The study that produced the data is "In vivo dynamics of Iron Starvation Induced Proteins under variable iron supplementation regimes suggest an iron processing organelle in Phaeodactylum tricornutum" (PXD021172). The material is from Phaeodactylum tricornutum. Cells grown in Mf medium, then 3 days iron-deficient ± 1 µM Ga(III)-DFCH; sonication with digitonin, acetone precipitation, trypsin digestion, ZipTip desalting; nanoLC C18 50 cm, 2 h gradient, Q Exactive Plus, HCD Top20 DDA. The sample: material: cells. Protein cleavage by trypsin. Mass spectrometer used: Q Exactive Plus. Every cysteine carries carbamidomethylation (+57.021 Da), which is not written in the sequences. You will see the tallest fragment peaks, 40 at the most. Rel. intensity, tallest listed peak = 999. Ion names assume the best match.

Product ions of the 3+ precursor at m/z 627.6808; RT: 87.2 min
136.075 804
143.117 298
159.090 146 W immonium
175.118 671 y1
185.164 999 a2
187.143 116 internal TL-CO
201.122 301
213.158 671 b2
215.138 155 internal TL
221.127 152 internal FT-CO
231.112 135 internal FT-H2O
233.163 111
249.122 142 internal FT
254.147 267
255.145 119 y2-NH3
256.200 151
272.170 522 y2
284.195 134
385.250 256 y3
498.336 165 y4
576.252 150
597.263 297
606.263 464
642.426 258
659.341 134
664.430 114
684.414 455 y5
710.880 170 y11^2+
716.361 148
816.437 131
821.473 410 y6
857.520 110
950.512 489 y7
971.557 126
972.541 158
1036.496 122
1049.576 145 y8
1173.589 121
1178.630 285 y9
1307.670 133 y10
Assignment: VLFTLEEVEHWLLPR
How sure: secure
Elemental formula: C90H137N21O23
Calculated mass: 1880.0196 Da
Intensity explained: 59%
Cleavages seen: 12 of 14
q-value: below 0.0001
Precursor neutral mass: 1880.021 Da